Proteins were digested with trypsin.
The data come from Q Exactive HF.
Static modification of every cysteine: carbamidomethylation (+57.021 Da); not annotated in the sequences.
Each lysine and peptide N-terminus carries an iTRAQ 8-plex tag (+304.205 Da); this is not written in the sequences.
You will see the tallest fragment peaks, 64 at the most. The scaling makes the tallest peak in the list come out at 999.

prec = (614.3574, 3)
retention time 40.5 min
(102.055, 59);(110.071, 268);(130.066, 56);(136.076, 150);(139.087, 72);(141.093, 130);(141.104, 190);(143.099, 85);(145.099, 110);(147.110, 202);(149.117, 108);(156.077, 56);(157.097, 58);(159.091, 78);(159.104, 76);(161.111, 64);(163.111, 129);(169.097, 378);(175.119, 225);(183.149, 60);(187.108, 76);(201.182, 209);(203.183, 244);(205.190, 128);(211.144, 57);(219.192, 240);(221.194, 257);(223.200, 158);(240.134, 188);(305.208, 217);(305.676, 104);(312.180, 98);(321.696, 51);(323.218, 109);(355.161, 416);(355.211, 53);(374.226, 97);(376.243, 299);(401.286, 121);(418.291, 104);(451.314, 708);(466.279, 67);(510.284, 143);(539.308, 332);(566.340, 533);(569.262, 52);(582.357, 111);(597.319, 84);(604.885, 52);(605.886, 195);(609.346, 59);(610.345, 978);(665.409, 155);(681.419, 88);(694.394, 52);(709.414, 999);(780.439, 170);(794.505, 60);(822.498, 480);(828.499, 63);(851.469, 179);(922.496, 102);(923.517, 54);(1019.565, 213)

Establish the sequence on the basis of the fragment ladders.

The precursor, m/z 614.3574 with charge state 3+, has neutral mass 1840.050 Da.

y series from the C-terminal end, starting value H2O + H+ (19.018):
y1 451.314: +432.296 = K(+304.21)
y2 566.340: +115.026 = D
y3 665.409: +99.069 = V
y4 780.439: +115.030 = D
y5 851.469: +71.030 = A
y6 922.496: +71.027 = A
y7 1019.565: +97.069 = P
What remains between the final y ion and the whole peptide (MH+)? 821.49 = a gap of unknown composition

Stepping through the b ions from the N-terminus, beginning from a proton (1.007):
b1 376.243: +375.236 = A with the terminal +304.21
b2 539.308: +163.065 = Y
b3 610.345: +71.037 = A
b4 709.414: +99.069 = V
b5 822.498: +113.084 = L/I

The spectrum is assigned to AYAVLPAADVDK, calculated mass 1840.056 Da. The masses do not tell L from I, so that choice is not read from the ladders.

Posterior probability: 0.99
Explained peaks: {"y1": 451.31, "y2": 566.34, "y3": 665.41, "y4": 780.44, "y5": 851.47, "y6": 922.50, "y7": 1019.57, "y7++": 510.28, "b1": 376.24, "b2": 539.31, "b3": 610.35, "b4": 709.41, "b5": 822.50, "a3": 582.36, "a4": 681.42, "a5": 794.51, "int PA": 169.10, "int LP-CO": 183.15, "int LP": 211.14, "int PAA": 240.13, "int PAAD": 355.16, "immonium Y": 136.08, "cleaved tag": 305.21}